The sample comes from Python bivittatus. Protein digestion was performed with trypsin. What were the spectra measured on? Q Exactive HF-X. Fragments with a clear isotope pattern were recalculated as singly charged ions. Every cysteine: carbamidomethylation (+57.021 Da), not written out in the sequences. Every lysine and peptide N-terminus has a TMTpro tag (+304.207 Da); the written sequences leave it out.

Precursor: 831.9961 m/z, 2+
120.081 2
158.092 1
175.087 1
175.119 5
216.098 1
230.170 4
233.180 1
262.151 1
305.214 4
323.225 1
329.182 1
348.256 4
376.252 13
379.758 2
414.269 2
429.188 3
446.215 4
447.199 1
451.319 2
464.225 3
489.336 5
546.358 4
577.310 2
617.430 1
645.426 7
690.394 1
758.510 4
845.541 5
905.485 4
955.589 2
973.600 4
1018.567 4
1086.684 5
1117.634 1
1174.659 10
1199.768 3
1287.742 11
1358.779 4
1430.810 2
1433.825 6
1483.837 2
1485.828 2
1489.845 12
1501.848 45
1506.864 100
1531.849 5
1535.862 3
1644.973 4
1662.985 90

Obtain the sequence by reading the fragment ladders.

Converting the precursor at m/z 831.9961 (2+) to neutral mass gives 1661.978 Da.

y ladder from the C-terminus, baseline water + proton = 19.018:
y1 175.119: +156.101 = R
y2 262.151: +87.032 = S
y(n) 464.225: +202.074 = a gap that may be A + M, or D + S (this step gives no order)
y(n) 577.310: +113.085 = L/I
y(n) 690.394: +113.084 = L/I
y(n) 905.485: +215.091 = a gap that may be N + T, or Q + S (this step gives no order)
y(n) 1018.567: +113.082 = L/I
y(n) 1117.634: +99.067 = V
y(n) 1174.659: +57.025 = G
y(n) 1287.742: +113.083 = L/I
Remainder from the last y ion to MH+: 375.24 = A with the terminal +304.21

Beginning at a proton (1.007), read the b ions from the N-terminus:
b1 376.252: +375.245 = A with the terminal +304.21
b2 489.336: +113.084 = L/I
b3 546.358: +57.022 = G
b4 645.426: +99.068 = V
b5 758.510: +113.084 = L/I
b6 845.541: +87.031 = S
b7 973.600: +128.059 = Q
b8 1086.684: +113.084 = L/I
b9 1199.768: +113.084 = L/I
Subtracting water and the last b ion from MH+: 445.21 = a stretch that the mass alone does not identify

Sequence with mass gaps: ALGVLSQLL(202.074 Da)SR. Leu and Ile weigh the same, so both are written L.

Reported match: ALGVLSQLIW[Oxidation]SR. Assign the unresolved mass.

202.074 Da is W[Oxidation], whose residues add up to 202.074.
Its calculated mass is 1661.979 Da, and the precursor gives 1661.978.

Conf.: fairly confident
Matched peaks: 175.119 y1, 262.151 y2, 464.225 y3, 577.310 y4, 690.394 y5, 905.485 y7, 1018.567 y8, 1117.634 y9, 1174.659 y10, 1287.742 y11, 376.252 b1, 489.336 b2, 546.358 b3, 645.426 b4, 758.510 b5, 845.541 b6, 973.600 b7, 1086.684 b8, 1199.768 b9, 158.092 y1-NH3, 446.215 y3-H2O, 447.199 y3-NH3, 955.589 b7-H2O, 348.256 a1, 617.430 a4, 1662.985 parent, 329.182 LSQ internal, 305.214 intact tag